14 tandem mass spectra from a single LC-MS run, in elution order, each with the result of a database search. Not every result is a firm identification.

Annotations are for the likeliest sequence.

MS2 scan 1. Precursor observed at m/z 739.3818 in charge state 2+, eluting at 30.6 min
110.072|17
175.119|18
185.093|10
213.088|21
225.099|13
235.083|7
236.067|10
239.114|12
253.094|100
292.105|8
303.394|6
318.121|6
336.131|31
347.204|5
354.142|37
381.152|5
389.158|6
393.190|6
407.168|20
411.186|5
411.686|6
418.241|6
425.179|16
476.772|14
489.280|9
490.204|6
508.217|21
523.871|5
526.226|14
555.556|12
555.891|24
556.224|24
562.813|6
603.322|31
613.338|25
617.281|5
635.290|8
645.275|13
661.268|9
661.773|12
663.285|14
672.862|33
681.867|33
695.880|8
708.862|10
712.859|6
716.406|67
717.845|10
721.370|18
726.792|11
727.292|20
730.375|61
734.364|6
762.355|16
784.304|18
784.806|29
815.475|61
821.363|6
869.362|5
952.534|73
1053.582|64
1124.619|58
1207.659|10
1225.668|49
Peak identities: imm H at 110.07 | y1+ at 175.12 | a2+ at 225.10 | b2-H2O+ at 235.08 | b2-NH3+ at 236.07 | int(HT) at 239.11 | b2+ at 253.09 | b3-H2O+ at 336.13 | y3+ at 347.20 | b3+ at 354.14 | b4-H2O+ at 407.17 | y4+ at 418.24 | b4+ at 425.18 | y9++ at 476.77 | y5+ at 489.28 | b5-H2O+ at 508.22 | b5+ at 526.23 | y11++ at 562.81 | y6+ at 603.32 | y12++ at 613.34 | a6+ at 635.29 | b6-H2O+ at 645.28 | b6+ at 663.29 | y13-H2O++ at 672.86 | y13++ at 681.87 | y7+ at 716.41 | parent-H2O++ at 730.38 | a7+ at 734.36 | b7+ at 762.36 | y8+ at 815.48 | y9+ at 952.53 | y10+ at 1053.58 | y11+ at 1124.62 | y12-H2O+ at 1207.66 | y12+ at 1225.67
Top candidate: N[Deamidated]HTATHVINAAATR
Probability: 0.99
Not ruled out: -
PTMs: deamidation on N1
Error: +3.9 ppm
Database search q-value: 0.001
Order taken from the database: A12-T13

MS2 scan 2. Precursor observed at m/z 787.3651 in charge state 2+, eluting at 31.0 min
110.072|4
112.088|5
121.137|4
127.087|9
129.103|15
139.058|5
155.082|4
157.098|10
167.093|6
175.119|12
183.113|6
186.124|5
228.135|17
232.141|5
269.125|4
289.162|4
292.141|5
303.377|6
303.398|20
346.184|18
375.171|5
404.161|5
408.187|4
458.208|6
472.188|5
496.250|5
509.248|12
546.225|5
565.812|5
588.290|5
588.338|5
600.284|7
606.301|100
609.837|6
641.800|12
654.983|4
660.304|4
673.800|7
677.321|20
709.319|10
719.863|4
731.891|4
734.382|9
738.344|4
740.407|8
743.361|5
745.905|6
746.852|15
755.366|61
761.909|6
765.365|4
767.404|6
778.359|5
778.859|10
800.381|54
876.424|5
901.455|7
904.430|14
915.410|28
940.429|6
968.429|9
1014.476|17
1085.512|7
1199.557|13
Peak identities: imm H at 110.07 | imm R-NH3 at 112.09 | a2+ at 129.10 | b2+ at 157.10 | y1+ at 175.12 | b3+ at 228.14 | y2+ at 232.14 | y3+ at 289.16 | int(H[Carbamidomethyl]P) at 292.14 | y4+ at 346.18 | b4+ at 375.17 | int(AM[Oxidation]NA) at 404.16 | y8++ at 458.21 | b5-NH3+ at 472.19 | b6-CH4SO+ at 496.25 | y5+ at 509.25 | y11++ at 600.28 | y6+ at 606.30 | y12-CH4SO++ at 641.80 | y12++ at 673.80 | y13-CH4SO++ at 677.32 | y13++ at 709.32 | parent-CH4SO++ at 755.37 | parent-H2O++ at 778.36 | parent-NH3++ at 778.86 | y7+ at 800.38 | b9-CH4SO+ at 904.43 | y8+ at 915.41 | a9+ at 940.43 | b9+ at 968.43 | y9+ at 1014.48 | y10+ at 1085.51 | y11+ at 1199.56
Top candidate: GVAM[Oxidation]NAVDH[Carbamidomethyl]PYGGGR
Probability: 0.70
Not ruled out: -

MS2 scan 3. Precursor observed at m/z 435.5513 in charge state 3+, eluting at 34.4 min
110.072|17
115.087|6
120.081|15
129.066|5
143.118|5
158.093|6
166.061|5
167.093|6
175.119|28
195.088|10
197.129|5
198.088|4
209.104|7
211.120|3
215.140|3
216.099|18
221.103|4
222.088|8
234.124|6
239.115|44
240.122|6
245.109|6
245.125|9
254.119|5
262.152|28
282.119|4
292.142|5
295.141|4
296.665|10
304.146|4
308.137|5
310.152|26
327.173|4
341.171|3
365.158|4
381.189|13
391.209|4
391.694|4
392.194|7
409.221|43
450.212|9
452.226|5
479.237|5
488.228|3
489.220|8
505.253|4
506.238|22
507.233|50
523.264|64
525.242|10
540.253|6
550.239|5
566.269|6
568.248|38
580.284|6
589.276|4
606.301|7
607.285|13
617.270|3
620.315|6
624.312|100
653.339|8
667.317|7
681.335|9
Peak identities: none made
Top candidate: unidentified

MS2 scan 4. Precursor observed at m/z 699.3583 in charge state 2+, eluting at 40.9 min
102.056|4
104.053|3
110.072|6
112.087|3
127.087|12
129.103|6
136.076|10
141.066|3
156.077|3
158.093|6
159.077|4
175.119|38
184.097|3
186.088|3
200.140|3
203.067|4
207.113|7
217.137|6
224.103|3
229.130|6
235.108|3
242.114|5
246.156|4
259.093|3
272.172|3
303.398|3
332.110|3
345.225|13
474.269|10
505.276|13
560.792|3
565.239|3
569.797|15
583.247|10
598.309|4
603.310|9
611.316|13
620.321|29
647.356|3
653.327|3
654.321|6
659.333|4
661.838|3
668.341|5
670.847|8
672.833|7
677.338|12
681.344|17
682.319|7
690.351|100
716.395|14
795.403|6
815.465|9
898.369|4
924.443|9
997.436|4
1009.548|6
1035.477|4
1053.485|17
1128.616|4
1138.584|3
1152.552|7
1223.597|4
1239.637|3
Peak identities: imm E at 102.06 | imm H at 110.07 | imm R-NH3 at 112.09 | b2-H2O+ at 141.07 | y1-NH3+ at 158.09 | b2+ at 159.08 | y1+ at 175.12 | y2-NH3+ at 229.13 | b3-H2O+ at 242.11 | y2+ at 246.16 | int(EE) at 259.09 | y3+ at 345.23 | y4+ at 474.27 | y8++ at 505.28 | y9-H2O++ at 560.79 | b5-H2O+ at 565.24 | y9++ at 569.80 | b5+ at 583.25 | y5+ at 603.31 | y10-H2O++ at 611.32 | y10++ at 620.32 | a6+ at 654.32 | y11-H2O++ at 661.84 | y11++ at 670.85 | b6+ at 682.32 | parent-H2O++ at 690.35 | y6+ at 716.40 | b7+ at 795.40 | y7+ at 815.47 | b8+ at 924.44 | y8+ at 1009.55 | b9-H2O+ at 1035.48 | b9+ at 1053.49 | y9+ at 1138.58 | b10+ at 1152.55 | b11+ at 1223.60 | y10+ at 1239.64
Top candidate: GTTEH[Carbamidomethyl]VIEEVAR
Probability: 0.75
Not ruled out: -

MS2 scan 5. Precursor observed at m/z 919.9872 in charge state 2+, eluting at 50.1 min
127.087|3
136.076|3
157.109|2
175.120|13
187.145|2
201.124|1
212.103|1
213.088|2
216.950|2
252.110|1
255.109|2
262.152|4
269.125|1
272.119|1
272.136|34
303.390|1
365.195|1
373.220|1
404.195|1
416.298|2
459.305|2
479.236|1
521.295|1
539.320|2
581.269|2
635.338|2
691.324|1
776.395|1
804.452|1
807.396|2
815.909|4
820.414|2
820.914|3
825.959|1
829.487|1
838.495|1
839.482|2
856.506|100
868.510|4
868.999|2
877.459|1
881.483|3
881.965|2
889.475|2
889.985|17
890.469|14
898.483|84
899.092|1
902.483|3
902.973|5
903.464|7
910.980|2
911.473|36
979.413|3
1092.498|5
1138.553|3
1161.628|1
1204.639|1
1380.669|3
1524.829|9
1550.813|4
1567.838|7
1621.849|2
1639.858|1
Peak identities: imm Y at 136.08 | y1-H2O+ at 157.11 | y1+ at 175.12 | y3+ at 459.31 | b4+ at 521.30 | b5+ at 635.34 | b12++ at 776.40 | parent-H2O++ at 910.98 | parent-NH3++ at 911.47 | b9+ at 1138.55 | y9+ at 1204.64 | b11+ at 1380.67 | y12-H2O+ at 1550.81
Top candidate: RNHLNPNYELEK[Carbamyl]LR
Probability: 0.40
Not ruled out: -

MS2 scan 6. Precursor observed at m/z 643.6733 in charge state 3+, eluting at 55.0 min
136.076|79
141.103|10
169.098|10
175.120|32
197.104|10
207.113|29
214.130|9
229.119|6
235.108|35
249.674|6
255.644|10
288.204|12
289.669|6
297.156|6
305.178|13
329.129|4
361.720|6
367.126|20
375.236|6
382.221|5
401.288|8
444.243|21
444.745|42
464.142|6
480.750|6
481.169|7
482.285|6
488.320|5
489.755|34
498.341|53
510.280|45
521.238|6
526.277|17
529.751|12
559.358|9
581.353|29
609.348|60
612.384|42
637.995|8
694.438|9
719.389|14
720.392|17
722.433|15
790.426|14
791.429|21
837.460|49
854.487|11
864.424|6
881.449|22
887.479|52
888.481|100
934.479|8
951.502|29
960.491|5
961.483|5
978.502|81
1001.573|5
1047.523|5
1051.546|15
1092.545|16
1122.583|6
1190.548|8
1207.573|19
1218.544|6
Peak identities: int(PA-CO) at 141.10 | int(PA) at 169.10 | y1+ at 175.12 | b2-NH3+ at 197.10 | b2+ at 214.13 | int(LD) at 229.12 | y4++ at 249.67 | b5++ at 255.64 | y2+ at 288.20 | int(PAQ) at 297.16 | b6++ at 305.18 | b7++ at 361.72 | int(PD[Dehydrated]GD) at 367.13 | b4+ at 382.22 | y3+ at 401.29 | y9-H2O++ at 480.75 | int(PD[Dehydrated]GDN) at 481.17 | a5+ at 482.29 | y9++ at 489.76 | y4+ at 498.34 | b5+ at 510.28 | a6+ at 581.35 | b6+ at 609.35 | y5+ at 612.38 | parent-NH3+++ at 638.00 | a7+ at 694.44 | b7+ at 722.43 | b8+ at 837.46 | y8-NH3+ at 864.42 | y8+ at 881.45 | b9-NH3+ at 934.48 | b9+ at 951.50 | y9-H2O+ at 960.49 | y9-NH3+ at 961.48 | y9+ at 978.50 | y10+ at 1092.55 | y11-NH3+ at 1190.55 | y11+ at 1207.57
Top candidate: GRPAQVLDNPD[Dehydrated]GDNPIIR
Probability: 0.45
Not ruled out: GRPAQVLDNPDGD[Dehydrated]NPIIR, 0.40
Positional isomers that this scan does not fully resolve.

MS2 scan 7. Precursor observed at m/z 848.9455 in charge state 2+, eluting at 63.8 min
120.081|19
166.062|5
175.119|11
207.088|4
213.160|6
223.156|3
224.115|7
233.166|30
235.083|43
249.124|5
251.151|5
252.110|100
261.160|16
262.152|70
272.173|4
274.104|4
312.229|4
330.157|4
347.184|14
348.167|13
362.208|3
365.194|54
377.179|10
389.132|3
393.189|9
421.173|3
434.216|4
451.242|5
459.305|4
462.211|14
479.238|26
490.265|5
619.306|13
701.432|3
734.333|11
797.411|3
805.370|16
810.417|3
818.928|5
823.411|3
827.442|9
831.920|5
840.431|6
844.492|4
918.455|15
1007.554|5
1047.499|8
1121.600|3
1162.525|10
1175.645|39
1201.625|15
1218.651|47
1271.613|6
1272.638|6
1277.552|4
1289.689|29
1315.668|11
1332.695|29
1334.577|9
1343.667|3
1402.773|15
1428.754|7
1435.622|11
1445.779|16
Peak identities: y1+ at 175.12 | int(HL-CO) at 223.16 | a2+ at 224.12 | b2-NH3+ at 235.08 | int(HL) at 251.15 | b2+ at 252.11 | b3-H2O+ at 347.18 | b3-NH3+ at 348.17 | b3+ at 365.19 | a4+ at 451.24 | b4-NH3+ at 462.21 | b4+ at 479.24 | parent-NH3++ at 840.43 | y6+ at 844.49 | y7+ at 1007.55 | y8+ at 1121.60 | y9-NH3+ at 1201.63 | y9+ at 1218.65 | y10-NH3+ at 1315.67 | y10+ at 1332.70 | y11-NH3+ at 1428.75 | y11+ at 1445.78
Top candidate: NHLNPNYE[Carbamidomethyl]LEKLR
Probability: 0.25
Not ruled out: NHLNPNYELE[Carbamidomethyl]KLR, 0.25; NHLNPNYELEK[Carbamidomethyl]LR, 0.20
Positional isomers that this scan does not fully resolve.

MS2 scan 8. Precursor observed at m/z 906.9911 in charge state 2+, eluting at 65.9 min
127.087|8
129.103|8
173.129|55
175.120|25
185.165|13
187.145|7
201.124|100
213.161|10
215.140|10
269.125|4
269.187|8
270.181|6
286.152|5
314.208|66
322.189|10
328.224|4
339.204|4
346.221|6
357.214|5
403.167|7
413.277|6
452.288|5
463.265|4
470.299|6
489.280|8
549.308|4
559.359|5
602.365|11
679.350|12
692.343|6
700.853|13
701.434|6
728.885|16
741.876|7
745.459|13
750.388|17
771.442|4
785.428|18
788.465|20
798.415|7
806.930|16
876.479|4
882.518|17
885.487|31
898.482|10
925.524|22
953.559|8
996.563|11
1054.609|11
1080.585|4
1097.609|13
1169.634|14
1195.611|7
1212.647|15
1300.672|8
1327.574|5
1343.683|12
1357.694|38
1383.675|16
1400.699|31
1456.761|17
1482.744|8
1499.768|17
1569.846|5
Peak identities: a2+ at 173.13 | y1+ at 175.12 | int(VI-CO) at 185.17 | b2+ at 201.12 | int(VI) at 213.16 | int(IVG) at 270.18 | b3+ at 314.21 | int(VGMD) at 403.17 | b4+ at 413.28 | b5-H2O+ at 452.29 | b5+ at 470.30 | y3+ at 489.28 | y9++ at 549.31 | y4+ at 602.37 | y12-NH3++ at 692.34 | y12++ at 700.85 | y5+ at 701.43 | y13-NH3++ at 741.88 | y13++ at 750.39 | y6-NH3+ at 771.44 | y6+ at 788.47 | y14-NH3++ at 798.42 | y14++ at 806.93 | parent-NH3++ at 898.48 | y7+ at 925.52 | y8+ at 996.56 | y9-NH3+ at 1080.59 | y9+ at 1097.61 | y10-NH3+ at 1195.61 | y10+ at 1212.65 | y11+ at 1343.68 | y12-NH3+ at 1383.68 | y12+ at 1400.70 | y13-NH3+ at 1482.74 | y13+ at 1499.77
Top candidate: TVIVGMDTAHSVLE[Carbamidomethyl]KR
Probability: 0.40
Not ruled out: TVIVGMDTAHSVLEK[Carbamidomethyl]R, 0.35
Positional isomers that this scan does not fully resolve.

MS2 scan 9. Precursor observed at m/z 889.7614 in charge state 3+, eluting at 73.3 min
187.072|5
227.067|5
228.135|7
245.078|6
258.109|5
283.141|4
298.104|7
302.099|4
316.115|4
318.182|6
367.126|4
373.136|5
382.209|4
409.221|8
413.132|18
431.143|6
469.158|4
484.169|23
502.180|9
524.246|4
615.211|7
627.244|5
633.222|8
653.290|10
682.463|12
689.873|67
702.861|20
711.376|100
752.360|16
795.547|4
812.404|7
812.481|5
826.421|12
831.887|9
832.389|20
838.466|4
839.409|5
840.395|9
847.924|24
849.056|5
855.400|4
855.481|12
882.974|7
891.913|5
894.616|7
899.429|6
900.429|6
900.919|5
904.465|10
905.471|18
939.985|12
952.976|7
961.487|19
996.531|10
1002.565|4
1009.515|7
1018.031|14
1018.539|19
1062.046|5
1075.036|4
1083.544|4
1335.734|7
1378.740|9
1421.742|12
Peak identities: none made
Top candidate: no reliable match

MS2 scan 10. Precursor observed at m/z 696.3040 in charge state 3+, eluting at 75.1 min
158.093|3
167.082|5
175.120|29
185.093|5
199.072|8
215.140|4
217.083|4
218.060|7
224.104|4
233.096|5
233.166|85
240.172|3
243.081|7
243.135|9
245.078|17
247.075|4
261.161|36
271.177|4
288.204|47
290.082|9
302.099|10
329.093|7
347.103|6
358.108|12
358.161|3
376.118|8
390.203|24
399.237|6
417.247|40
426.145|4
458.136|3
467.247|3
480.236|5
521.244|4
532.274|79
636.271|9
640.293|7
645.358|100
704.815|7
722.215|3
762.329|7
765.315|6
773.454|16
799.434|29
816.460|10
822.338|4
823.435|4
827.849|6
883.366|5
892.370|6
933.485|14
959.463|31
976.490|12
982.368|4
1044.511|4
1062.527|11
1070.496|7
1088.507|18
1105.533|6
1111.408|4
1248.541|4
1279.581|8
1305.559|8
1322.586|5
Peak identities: y1-NH3+ at 158.09 | y1+ at 175.12 | int(LE-CO) at 215.14 | int(DE-CO) at 217.08 | int(GC[Carbamidomethyl]) at 218.06 | a2+ at 233.17 | int(LE) at 243.14 | int(DE) at 245.08 | int(MD) at 247.08 | b2+ at 261.16 | y2-NH3+ at 271.18 | y2+ at 288.20 | int(C[Carbamidomethyl]E) at 290.08 | int(DEG) at 302.10 | int(EGC[Carbamidomethyl]-H2O) at 329.09 | int(EGC[Carbamidomethyl]) at 347.10 | int(EMD-H2O) at 358.11 | int(LDE) at 358.16 | int(EMD) at 376.12 | b3+ at 390.20 | y3-H2O+ at 399.24 | y3+ at 417.25 | y7-NH3++ at 480.24 | b4+ at 521.24 | y4+ at 532.27 | b5+ at 636.27 | y5+ at 645.36 | b6+ at 765.32 | y6-NH3+ at 799.43 | y6+ at 816.46 | b7+ at 822.34 | y7-NH3+ at 959.46 | y7+ at 976.49 | b8+ at 982.37 | y8-NH3+ at 1088.51 | y8+ at 1105.53 | b9+ at 1111.41 | y9-NH3+ at 1248.54 | y10-NH3+ at 1305.56 | y10+ at 1322.59
Top candidate: FLEMDEGC[Carbamidomethyl]EC[Carbamidomethyl]K[Carbamyl]LDEIR
Probability: 0.90
Not ruled out: -
PTMs: carbamidomethylation on C8, carbamidomethylation on C10 and carbamylation on K11
Error: +4.6 ppm
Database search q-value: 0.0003
Order taken from the database: F1-L2

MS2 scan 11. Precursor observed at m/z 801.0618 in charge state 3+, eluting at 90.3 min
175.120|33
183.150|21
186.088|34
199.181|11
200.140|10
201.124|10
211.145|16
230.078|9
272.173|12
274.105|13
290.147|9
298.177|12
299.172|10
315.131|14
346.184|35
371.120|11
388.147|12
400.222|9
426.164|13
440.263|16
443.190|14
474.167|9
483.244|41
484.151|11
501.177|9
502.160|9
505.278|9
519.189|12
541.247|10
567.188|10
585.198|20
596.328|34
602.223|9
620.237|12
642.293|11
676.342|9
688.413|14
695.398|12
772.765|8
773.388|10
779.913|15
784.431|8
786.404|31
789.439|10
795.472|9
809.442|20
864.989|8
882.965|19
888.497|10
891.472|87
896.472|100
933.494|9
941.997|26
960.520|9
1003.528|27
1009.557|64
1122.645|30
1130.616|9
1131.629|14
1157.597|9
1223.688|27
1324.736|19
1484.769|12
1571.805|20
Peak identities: y1+ at 175.12 | int(PL-CO) at 183.15 | int(LS) at 201.12 | int(PL) at 211.15 | int(N[Deamidated]N) at 230.08 | b3+ at 274.11 | int(PLS) at 298.18 | y3+ at 346.18 | b4-NH3+ at 371.12 | b4+ at 388.15 | y4+ at 483.24 | b5-H2O+ at 501.18 | b5-NH3+ at 502.16 | y9++ at 505.28 | b5+ at 519.19 | y5+ at 596.33 | b6-H2O+ at 602.22 | b6+ at 620.24 | y6+ at 695.40 | y14++ at 786.40 | y7+ at 809.44 | y16-NH3++ at 882.97 | y16++ at 891.47 | y8+ at 896.47 | y17++ at 942.00 | y9+ at 1009.56 | y10+ at 1122.65 | y11+ at 1223.69 | y12+ at 1324.74 | y13+ at 1484.77 | y14+ at 1571.81
Top candidate: TGN[Deamidated]NMTPLSC[Carbamidomethyl]TTLISNVLHGNR
Probability: 0.90
Not ruled out: -
PTMs: deamidation on N3 and carbamidomethylation on C10
Error: +4.6 ppm
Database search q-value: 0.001
Order taken from the database: T1-N3, P7-L8, G20-N21

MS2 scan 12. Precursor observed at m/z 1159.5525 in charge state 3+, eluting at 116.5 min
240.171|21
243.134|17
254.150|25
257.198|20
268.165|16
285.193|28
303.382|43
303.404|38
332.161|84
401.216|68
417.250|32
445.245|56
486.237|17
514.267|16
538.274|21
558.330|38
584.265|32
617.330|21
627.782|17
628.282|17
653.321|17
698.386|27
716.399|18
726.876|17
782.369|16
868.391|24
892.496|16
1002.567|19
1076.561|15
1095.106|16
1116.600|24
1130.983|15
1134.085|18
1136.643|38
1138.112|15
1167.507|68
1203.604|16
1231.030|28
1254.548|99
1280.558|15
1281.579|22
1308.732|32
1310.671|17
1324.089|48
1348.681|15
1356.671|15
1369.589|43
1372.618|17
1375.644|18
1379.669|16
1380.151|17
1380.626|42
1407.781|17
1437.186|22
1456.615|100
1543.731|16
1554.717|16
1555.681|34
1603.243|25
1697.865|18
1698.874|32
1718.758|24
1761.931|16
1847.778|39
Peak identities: int(IE) at 243.13 | b3-H2O+ at 254.15 | int(PAY) at 332.16 | y3+ at 401.22 | int(PAYL) at 445.25 | y4+ at 538.27 | int(PAYLI) at 558.33 | y10++ at 584.27 | y11++ at 627.78 | y11++ iso1 at 628.28 | b7-H2O+ at 698.39 | b7+ at 716.40 | y7+ at 868.39 | y20++ at 1130.98 | y10+ at 1167.51 | y22++ at 1231.03 | y11+ at 1254.55 | y23++ at 1280.56 | y24++ at 1324.09 | y12+ at 1369.59 | y25++ at 1380.63 | y26++ at 1437.19 | y13+ at 1456.62 | y14+ at 1555.68 | y15+ at 1718.76 | y16+ at 1847.78
Top candidate: VTAPAYLISVAENDAIEYVSN[Deamidated]SPMASENHPER with an M+1 precursor
Probability: 0.90
Not ruled out: -
PTMs: deamidation on N21
Order taken from the database: V1-Y6, A11-E12, N13-I16, P23-A25, S26-N28, P30-R32

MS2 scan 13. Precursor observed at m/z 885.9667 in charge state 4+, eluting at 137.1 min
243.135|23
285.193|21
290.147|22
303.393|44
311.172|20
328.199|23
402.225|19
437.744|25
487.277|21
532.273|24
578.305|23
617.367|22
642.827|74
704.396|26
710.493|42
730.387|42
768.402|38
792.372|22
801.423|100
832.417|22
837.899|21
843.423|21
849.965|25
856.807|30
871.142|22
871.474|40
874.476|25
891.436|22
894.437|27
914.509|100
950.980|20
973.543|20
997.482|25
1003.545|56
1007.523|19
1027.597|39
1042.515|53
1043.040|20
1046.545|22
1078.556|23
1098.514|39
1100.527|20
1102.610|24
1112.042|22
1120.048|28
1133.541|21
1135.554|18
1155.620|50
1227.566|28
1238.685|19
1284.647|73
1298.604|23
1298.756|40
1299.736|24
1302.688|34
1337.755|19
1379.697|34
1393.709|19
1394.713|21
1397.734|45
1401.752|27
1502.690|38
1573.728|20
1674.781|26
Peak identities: b11++ at 578.31 | b12++ at 642.83 | y6+ at 730.39 | y7+ at 801.42 | y15++ at 849.97 | y8+ at 914.51 | y9+ at 1027.60 | b10+ at 1042.52 | y11-CH4SO+ at 1238.69 | b12+ at 1284.65 | y11+ at 1302.69 | y12-CH4SO+ at 1337.76 | b13+ at 1397.73 | y12+ at 1401.75
Top candidate: ALGAESDREIIELISDEPTVVM[Oxidation]QLIANLQEAR with an M+1 precursor
Probability: 0.90
Not ruled out: -
PTMs: oxidation on M22
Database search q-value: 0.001
Order taken from the database: A1-I10, I14-E17, P18-V20, M22-Q23, N27-R32

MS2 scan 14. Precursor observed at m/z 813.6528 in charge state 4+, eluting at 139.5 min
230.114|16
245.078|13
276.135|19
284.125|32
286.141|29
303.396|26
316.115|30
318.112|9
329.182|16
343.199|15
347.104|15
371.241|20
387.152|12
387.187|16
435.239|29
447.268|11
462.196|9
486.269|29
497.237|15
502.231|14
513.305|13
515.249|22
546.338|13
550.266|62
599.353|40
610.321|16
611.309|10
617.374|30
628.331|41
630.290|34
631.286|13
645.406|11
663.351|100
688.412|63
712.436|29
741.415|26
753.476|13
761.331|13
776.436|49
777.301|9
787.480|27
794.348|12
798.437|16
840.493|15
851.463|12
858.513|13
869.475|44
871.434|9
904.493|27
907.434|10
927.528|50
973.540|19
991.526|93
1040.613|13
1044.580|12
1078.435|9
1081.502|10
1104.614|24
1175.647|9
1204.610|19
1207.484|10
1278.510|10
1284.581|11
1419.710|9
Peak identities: int(TQ) at 230.11 | int(DE) at 245.08 | int(PAD) at 284.13 | b3+ at 286.14 | int(ADE) at 316.12 | int(MAD) at 318.11 | int(VTQ) at 329.18 | int(TQI) at 343.20 | y3-CH4SO+ at 371.24 | int(ADEA) at 387.15 | b4+ at 387.19 | y3+ at 435.24 | int(DFAQ) at 462.20 | y4-CH4SO+ at 486.27 | b5-H2O+ at 497.24 | int(PADFA) at 502.23 | b5+ at 515.25 | y4+ at 550.27 | y5-CH4SO+ at 599.35 | b6-H2O+ at 610.32 | b6-NH3+ at 611.31 | b6+ at 628.33 | int(PADFAQ) at 630.29 | y5+ at 663.35 | y6-CH4SO+ at 712.44 | b7+ at 741.42 | y6+ at 776.44 | b8+ at 798.44 | y7-CH4SO+ at 840.49 | b9-H2O+ at 851.46 | b9+ at 869.48 | y7+ at 904.49 | y8-CH4SO+ at 927.53 | y8+ at 991.53 | y9-CH4SO+ at 1040.61 | y9+ at 1104.61 | y10+ at 1175.65 | y12+ at 1419.71
Top candidate: DAVTQILGAPADFAQMMADEAISQILDLM[Oxidation]R with an M+1 precursor
Probability: 0.98
Not ruled out: -
PTMs: oxidation on M29
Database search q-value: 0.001
Order taken from the database: D1-V3, P10-A18, D19-E20, L28-R30

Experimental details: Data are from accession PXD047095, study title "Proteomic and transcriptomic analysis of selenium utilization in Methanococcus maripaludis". The sample is from Methanococcus maripaludis. The study asks which genes and proteins of the methanogenic archaeon Methanococcus maripaludis respond to selenium supply. Five replicate cultures grown with selenite (culture 0) were serially passaged eight times in selenium-free medium (cultures 1 to 8), and the proteome and transcriptome of selenium-adequate and selenium-depleted cells were compared. Selenium sources and putative transporter mutants were further tested with a reporter strain. Sample conditions: strain: JJ (DSM 2067); genome: CP026606; material: cells; medium: McSe medium. Protein cleavage by trypsin. Peptides were fragmented with HCD and the spectra were recorded on Q Exactive.